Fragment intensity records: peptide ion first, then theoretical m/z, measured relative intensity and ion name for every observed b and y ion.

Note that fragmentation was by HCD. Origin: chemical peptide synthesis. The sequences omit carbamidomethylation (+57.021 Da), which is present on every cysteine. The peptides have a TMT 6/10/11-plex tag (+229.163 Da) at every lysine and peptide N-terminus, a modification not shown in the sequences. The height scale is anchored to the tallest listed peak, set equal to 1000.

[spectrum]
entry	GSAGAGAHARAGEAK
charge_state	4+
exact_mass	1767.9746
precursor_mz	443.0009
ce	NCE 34
MZ           intensity    Annotation
--------------------------------------
224.160      20           y2^2
287.192      40           b1
355.863      20           b10^3
356.875      550          y8^3
374.224      270          b2
376.276      280          y1
380.554      60           y9^3
399.561      80           y10^3
419.722      40           b8^2
423.240      50           y11^3
430.761      110          y6^2
442.248      70           y12^3
445.261      300          b3
447.313      260          y2
455.241      30           b9^2
466.280      850          y7^2
502.282      1000         b4
533.291      40           b10^2
534.809      690          y8^2
570.328      250          y9^2
573.319      210          b5
597.320      20           b12^2
598.839      600          y10^2
630.341      530          b6
633.377      100          y4
634.357      160          y11^2
661.842      50           b13^2
662.868      150          y12^2
698.386      30           y13^2
701.378      220          b7
704.414      130          y5

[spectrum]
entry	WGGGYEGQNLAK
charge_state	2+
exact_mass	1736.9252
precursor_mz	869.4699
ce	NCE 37
MZ           intensity    Annotation
--------------------------------------
376.276      1000         y1
416.250      370          b1
447.313      470          y2
530.292      130          b3
560.397      180          y3
587.314      180          b4
633.338      50           y10^2
674.440      250          y4
750.377      240          b5
802.498      50           y5
859.520      270          y6
879.420      340          b6
936.441      160          b7
988.562      90           y7
1064.500     240          b8
1178.543     370          b9
1208.647     50           y9
1265.669     140          y10
1291.627     160          b10
1322.690     260          y11
1362.664     120          b11

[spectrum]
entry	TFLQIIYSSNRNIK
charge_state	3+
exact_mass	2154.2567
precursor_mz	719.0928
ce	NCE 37
MZ           intensity    Annotation
--------------------------------------
331.218      30           b1
376.276      40           y1
478.286      20           b2
489.360      10           y2
591.370      30           b3
603.403      20           y3
662.383      10           y9^2
718.925      100          y10^2
719.429      1000         b4
782.954      20           y11^2
832.513      50           b5
839.496      20           y12^2
913.030      30           y13^2
945.597      20           b6
1047.611     10           y7
1210.674     20           y8
1323.758     10           y9

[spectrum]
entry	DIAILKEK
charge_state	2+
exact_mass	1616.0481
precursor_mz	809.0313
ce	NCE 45
MZ           intensity    Annotation
--------------------------------------
345.197      1000         b1
376.276      340          y1
458.281      470          b2
505.318      160          y2
529.318      780          b3
642.402      370          b4
755.486      120          b5
862.576      150          y3
975.660      130          y4
1088.744     40           y5
1112.744     50           b6
1159.781     70           y6
1272.865     60           y7

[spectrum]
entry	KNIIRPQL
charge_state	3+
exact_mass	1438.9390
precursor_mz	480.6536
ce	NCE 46
MZ           intensity    Annotation
--------------------------------------
132.102      90           y1
257.161      20           y4^2
260.160      70           y2
294.218      180          b1^2
351.239      1000         b2^2
357.213      210          y3
407.781      790          b3^2
464.323      220          b4^2
513.314      120          y4
587.428      40           b1
626.398      80           y5
701.471      70           b2
739.482      40           y6
853.525      80           y7

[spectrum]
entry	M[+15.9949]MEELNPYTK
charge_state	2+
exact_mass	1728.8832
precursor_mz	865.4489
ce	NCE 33
MZ           intensity    Annotation
--------------------------------------
376.276      390          y1
377.206      30           b1
477.323      340          y2
508.246      60           b2
637.289      70           b3
640.387      80           y3
737.440      1000         y4
766.331      150          b4
851.482      370          y5
879.415      130          b5
964.567      160          y6
993.458      290          b6
1093.609     90           y7
1222.652     60           y8
1253.574     30           b8
1354.622     30           b9

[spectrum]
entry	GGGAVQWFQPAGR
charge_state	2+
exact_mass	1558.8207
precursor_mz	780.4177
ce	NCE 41
MZ           intensity    Annotation
--------------------------------------
175.119      430          y1
232.140      120          y2
287.192      160          b1
303.178      40           y3
344.213      110          b2
400.230      640          y4
401.235      310          b3
472.272      760          b4
528.289      100          y5
571.340      600          b5
675.357      120          y6
699.399      1000         b6
861.437      100          y7
885.478      210          b7
989.495      70           y8
1032.546     90           b8
1088.564     30           y9
1159.601     20           y10
1160.605     50           b9
1216.622     20           y11
1273.644     30           y12
1385.716     30           b12

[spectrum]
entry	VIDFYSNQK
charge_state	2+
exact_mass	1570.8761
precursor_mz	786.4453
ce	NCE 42
MZ           intensity    Annotation
--------------------------------------
329.239      820          b1
376.276      380          y1
442.323      260          b2
504.334      130          y2
557.350      1000         b3
618.377      110          y3
704.418      230          b4
705.409      210          y4
867.481      110          b5
868.473      100          y5
954.513      40           b6
1015.541     90           y6
1068.556     40           b7
1130.568     50           y7
1196.615     20           b8
1243.652     40           y8

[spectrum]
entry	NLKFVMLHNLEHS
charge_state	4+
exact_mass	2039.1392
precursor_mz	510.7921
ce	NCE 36
MZ           intensity    Annotation
--------------------------------------
106.050      60           y1
243.109      220          y2
368.672      130          y6^2
372.151      40           y3
407.781      440          b3^2
481.315      520          b4^2
485.235      40           y4
519.311      530          b9^3
530.850      760          b5^2
557.006      110          b10^3
596.370      1000         b6^2
599.278      150          y5
600.020      200          b11^3
652.912      680          b7^2
721.441      60           b8^2
736.337      100          y6

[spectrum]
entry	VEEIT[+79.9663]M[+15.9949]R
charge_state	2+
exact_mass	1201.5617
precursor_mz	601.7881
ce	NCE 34
MZ           intensity    Annotation
--------------------------------------
175.119      1000         y1
322.154      710          y2
329.239      490          b1
458.281      490          b2
587.324      970          b3
700.408      350          b4